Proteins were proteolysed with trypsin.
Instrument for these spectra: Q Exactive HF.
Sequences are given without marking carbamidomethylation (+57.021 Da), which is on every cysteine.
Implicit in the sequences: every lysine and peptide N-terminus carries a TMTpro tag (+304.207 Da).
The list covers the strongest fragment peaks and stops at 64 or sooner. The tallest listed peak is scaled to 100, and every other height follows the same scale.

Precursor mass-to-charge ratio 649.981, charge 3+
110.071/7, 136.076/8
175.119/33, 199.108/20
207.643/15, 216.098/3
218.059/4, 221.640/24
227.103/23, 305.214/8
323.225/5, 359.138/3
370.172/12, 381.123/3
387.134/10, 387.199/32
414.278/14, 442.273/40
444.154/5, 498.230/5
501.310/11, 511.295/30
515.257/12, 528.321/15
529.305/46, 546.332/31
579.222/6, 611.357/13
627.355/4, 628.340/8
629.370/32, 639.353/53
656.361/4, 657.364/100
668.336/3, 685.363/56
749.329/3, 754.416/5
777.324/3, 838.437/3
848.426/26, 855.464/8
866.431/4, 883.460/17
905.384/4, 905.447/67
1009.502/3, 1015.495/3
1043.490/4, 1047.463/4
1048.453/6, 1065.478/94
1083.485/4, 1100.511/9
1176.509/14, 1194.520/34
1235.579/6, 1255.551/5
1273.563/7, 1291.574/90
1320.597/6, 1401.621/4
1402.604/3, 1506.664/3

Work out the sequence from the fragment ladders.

The precursor ion (m/z 649.981, charge 3+) has a neutral mass of 1946.921 Da.

Stepping through the y ions from the C-terminus, beginning from water plus a proton (19.018):
y1 175.119: +156.101 = R
y3 387.199: +212.080 = perhaps D + P (order unknown)
y4 515.257: +128.058 = Q
y5 628.340: +113.083 = L/I
y6 685.363: +57.023 = G
y7 848.426: +163.063 = Y
y8 905.447: +57.021 = G
y9 1065.478: +160.031 = C(+57.02)
y10 1194.520: +129.042 = E
y11 1291.574: +97.054 = P
y13 1506.664: +215.090 = perhaps N + T, or Q + S (order unknown)
Subtracting the last y ion from MH+: 441.26 = H with the terminal +304.21

The b ions, taken from the N-terminus, build up from a proton (1.007):
b1 442.273: +441.266 = H with the terminal +304.21
b2 529.305: +87.032 = S
b3 657.364: +128.059 = Q
b4 754.416: +97.052 = P
b5 883.460: +129.044 = E
b6 1043.490: +160.030 = C(+57.02)
b7 1100.511: +57.021 = G
b9 1320.597: +220.086 = perhaps G + Y (order unknown)

So far the sequence reads HSQPECGYGLQ<212.080>R, with masses in place of the unread parts. L stands for leucine or isoleucine, which have the same mass.

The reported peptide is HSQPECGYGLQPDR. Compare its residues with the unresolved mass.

212.080: PD, 212.080 by calculation
The peptide's calculated mass is 1946.923 Da.

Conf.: secure
Annotated peaks: 657.364 b3 | 1065.478 y9 | 1291.574 y11 | 905.447 y8 | 685.363 y6 | 639.353 b3-H2O | 529.305 b2 | 442.273 b1 | 1194.520 y10 | 175.119 y1 | 387.199 y3 | 629.370 a3 | 511.295 b2-H2O | 848.426 y7 | 221.640 b1++ | 227.103 internal PE | 199.108 internal PE-CO | 883.460 b5 | 1176.509 y10-H2O | 414.278 a1 | 515.257 y4 | 370.172 y3-NH3 | 501.310 a2 | 387.134 internal PEC | 1100.511 b7 | 305.214 intact tag | 628.340 y5 | 855.464 a5 | 136.076 immonium Y | 110.071 immonium H | 1273.563 y11-H2O | 1320.597 b9 | 1048.453 y9-NH3 | 754.416 b4 | 498.230 y4-NH3 | 444.154 internal PECG | 1043.490 b6 | 866.431 b5-NH3 | 1401.621 y12-H2O | 1083.485 b7-NH3 | 1047.463 y9-H2O | 218.059 internal CG | 1402.604 y12-NH3 | 216.098 internal SQ | 1015.495 a6 | 381.123 internal CGY | 1506.664 y13 | 668.336 y6-NH3